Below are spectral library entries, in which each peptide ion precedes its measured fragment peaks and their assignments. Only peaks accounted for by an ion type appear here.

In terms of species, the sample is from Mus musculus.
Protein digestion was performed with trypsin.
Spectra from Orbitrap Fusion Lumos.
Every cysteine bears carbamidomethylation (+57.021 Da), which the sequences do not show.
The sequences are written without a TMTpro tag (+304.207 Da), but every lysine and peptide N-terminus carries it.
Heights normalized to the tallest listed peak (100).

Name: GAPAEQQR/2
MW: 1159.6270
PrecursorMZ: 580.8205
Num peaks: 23
112.087 14 imm R-NH3
158.092 27 y1-NH3
175.119 100 y1
286.151 13 y2-NH3
298.139 34 internal-PAE
303.177 18 y2
305.214 23 whole tag
362.236 27 b1
405.278 19 a2
414.210 9 y3-NH3
426.198 26 internal-PAEQ
431.236 61 y3
433.273 73 b2
554.257 17 internal-PAEQQ
573.368 13 a4
601.362 35 b4
702.410 9 a5
711.341 39 y6-NH3
728.368 42 y6
730.405 35 b5
782.377 9 y7-NH3
799.405 11 y7
858.463 12 b6
Chance of being right: 99%

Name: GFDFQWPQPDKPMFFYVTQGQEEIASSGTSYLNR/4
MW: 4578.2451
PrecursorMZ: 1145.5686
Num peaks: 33
120.080 27 imm F
136.075 17 imm Y
159.091 34 imm W
175.118 34 y1
186.087 10 internal-QG
201.122 7 internal-VT
226.118 30 internal-PQ
272.135 9 y2-NH3
289.161 9 y2
305.214 32 whole tag
362.235 9 b1
402.245 9 y3
509.302 9 b2
565.307 7 y4
624.330 44 b3
645.388 19 internal-PDK
652.340 10 y5
771.398 29 b4
810.408 19 y7
871.462 18 a5
873.482 7 internal-PDKPM
897.443 20 y8
899.457 100 b5
984.471 56 y9
1020.553 14 internal-PDKPMF
1055.509 50 y10
1057.540 25 a6
1085.536 38 b6
1168.595 29 y11
1297.636 27 y12
1310.642 7 b8
1426.678 11 y13
1611.752 8 y15
Chance of being right: 99%